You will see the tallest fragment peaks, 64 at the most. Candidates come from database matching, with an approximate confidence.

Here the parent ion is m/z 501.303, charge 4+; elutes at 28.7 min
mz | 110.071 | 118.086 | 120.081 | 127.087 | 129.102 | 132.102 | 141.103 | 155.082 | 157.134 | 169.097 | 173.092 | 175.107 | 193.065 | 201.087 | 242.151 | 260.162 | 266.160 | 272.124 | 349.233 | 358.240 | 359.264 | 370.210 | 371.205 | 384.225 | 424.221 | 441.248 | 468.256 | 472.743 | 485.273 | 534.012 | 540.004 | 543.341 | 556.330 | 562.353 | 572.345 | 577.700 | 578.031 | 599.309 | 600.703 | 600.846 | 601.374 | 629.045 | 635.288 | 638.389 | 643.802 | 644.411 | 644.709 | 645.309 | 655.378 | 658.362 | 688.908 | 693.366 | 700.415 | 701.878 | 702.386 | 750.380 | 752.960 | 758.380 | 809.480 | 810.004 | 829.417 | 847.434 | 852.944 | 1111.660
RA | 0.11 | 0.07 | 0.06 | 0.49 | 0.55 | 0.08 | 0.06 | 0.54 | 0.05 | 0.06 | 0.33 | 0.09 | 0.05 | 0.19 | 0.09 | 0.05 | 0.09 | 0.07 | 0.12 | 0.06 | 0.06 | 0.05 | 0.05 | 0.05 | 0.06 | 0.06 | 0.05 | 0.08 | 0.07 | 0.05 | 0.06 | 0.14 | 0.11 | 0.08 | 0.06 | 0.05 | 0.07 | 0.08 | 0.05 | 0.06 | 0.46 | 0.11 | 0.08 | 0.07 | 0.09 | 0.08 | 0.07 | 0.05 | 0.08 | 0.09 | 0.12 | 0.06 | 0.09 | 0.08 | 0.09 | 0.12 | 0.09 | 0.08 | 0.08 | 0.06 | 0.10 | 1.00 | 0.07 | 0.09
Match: AEALIKHKPSVKGRAQLGV
Assignment confidence: very high, 99%
Calculated mass: 2001.1847 Da
Explained intensity: 28%
Cleavages seen: 10 of 18
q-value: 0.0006
From protein: T-complex protein 1 subunit zeta (CCT6A, P40227)
Taxon: Homo sapiens
Residues whose order the peaks leave open: A1-E2, H7-K8, P9-K12, G13-Q16
Fragment matches:
mz,ion
601.374,y17³⁺
173.092,a2
201.087,b2
688.908,y13²⁺
629.045,b18³⁺
556.330,y11²⁺
110.071,H immonium
752.960,y14²⁺
175.107,y2
1111.660,y11
700.415,y7
272.124,b3
118.086,y1
578.031,y16³⁺+i
572.345,b16³⁺
540.004,y15³⁺
370.210,internal AQLG
577.700,y16³⁺

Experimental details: Species listed for the study: Escherichia coli and Homo sapiens. Sample details: strain: A549; material: cells. Digestion protocol: none (no protease). These are HCD spectra acquired on Orbitrap Exploris 480.